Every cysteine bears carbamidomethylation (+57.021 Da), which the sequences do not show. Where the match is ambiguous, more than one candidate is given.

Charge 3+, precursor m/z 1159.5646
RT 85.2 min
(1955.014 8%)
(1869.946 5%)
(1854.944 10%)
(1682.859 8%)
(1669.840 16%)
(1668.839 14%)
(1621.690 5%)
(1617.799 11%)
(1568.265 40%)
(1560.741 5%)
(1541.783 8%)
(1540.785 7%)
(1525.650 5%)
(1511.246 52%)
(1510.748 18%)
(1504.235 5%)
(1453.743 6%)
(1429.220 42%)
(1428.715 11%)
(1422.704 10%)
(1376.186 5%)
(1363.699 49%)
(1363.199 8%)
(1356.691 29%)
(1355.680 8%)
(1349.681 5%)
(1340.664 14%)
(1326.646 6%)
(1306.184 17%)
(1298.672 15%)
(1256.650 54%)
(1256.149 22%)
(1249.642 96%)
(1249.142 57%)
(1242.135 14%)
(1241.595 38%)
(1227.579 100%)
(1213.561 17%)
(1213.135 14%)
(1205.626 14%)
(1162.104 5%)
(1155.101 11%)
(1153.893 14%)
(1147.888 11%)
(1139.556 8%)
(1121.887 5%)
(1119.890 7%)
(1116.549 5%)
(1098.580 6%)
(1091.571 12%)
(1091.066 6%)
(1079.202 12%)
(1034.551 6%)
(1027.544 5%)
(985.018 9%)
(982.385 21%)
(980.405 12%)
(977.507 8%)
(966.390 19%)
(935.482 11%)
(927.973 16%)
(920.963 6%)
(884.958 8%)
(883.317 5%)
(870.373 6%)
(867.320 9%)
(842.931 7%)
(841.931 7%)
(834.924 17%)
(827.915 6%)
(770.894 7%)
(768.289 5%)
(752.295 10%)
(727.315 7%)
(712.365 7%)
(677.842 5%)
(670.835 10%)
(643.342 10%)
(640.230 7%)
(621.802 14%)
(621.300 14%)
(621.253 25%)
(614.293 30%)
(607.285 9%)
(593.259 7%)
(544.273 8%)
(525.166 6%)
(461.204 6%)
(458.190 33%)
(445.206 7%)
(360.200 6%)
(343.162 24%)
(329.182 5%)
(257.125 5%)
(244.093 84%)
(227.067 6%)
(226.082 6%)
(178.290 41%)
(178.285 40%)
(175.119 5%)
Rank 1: none found

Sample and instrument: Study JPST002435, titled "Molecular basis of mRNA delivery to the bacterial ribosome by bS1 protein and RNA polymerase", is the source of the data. The sample is from Escherichia coli. Sample details: fraction: peptide SEC fraction 6. Proteins were subjected to digestion with trypsin. Instrument used: Orbitrap Fusion Lumos. Fragmentation used: HCD.